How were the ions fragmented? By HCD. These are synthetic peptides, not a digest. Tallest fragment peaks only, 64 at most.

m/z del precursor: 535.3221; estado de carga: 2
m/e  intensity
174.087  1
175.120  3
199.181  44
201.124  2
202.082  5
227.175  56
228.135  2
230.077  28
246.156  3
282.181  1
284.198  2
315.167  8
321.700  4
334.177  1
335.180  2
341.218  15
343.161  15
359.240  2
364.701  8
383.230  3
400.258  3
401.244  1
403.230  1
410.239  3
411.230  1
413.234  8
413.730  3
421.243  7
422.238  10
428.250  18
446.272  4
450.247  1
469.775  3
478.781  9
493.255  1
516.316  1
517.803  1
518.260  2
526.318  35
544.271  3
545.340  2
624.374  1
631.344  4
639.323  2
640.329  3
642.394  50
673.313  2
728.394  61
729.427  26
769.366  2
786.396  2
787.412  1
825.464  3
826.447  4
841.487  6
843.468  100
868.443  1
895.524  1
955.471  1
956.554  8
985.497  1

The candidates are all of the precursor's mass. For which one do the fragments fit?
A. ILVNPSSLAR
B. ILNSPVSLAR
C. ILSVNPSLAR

B: ILNSPVSLAR. How many b and y ions match? 11 for A, 17 for B and 11 for C.

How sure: firm, 99%
Explained peaks:
- internal NS-CO, 174.087
- y1, 175.120
- a2, 199.181
- internal SL, 201.124
- internal NS, 202.082
- b2, 227.175
- internal LN, 228.135
- y2, 246.156
- internal LNS, 315.167
- y6(2+), 321.700
- b3, 341.218
- y3, 359.240
- a4, 400.258
- b4-H2O, 410.239
- y8-H2O(2+), 413.234
- y8(2+), 422.238
- b4, 428.250
- y4, 446.272
- y9-H2O(2+), 469.775
- y9(2+), 478.781
- precursor-H2O(2+), 526.318
- y5, 545.340
- b6, 624.374
- y6, 642.394
- y7, 729.427
- y8-H2O, 825.464
- y8-NH3, 826.447
- y8, 843.468
- b9, 895.524
- y9, 956.554